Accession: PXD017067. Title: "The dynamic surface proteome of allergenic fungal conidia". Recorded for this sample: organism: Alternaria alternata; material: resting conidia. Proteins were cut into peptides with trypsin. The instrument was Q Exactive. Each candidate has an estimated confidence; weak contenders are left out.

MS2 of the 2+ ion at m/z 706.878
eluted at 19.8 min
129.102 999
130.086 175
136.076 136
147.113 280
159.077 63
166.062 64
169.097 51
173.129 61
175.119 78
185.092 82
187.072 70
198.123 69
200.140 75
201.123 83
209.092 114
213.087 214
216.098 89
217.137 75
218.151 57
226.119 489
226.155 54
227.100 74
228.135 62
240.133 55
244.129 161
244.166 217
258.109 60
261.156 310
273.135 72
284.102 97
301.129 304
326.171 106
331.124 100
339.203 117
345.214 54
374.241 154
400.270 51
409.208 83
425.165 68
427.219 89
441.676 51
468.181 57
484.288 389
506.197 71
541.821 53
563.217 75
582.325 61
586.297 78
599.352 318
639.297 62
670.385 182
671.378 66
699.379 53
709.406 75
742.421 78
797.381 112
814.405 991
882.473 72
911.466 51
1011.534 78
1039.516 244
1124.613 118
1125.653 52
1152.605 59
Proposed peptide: TNDVRLDPQLNK
Confidence: 0.99
Other contenders: nothing close
Mods: none
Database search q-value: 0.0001
Explained peaks:
129.102 y1-H2O
130.086 y1-NH3
147.113 y1
216.098 b2
244.129 y2-NH3
261.156 y2
326.171 int. LDP
331.124 b3
339.203 int. PQL
374.241 y3
484.288 y4-H2O
541.821 y9++
582.325 y5-NH3
586.297 b5
599.352 y5
699.379 b6
797.381 b7-NH3
814.405 b7
911.466 b8
1039.516 b9
1124.613 a10
1152.605 b10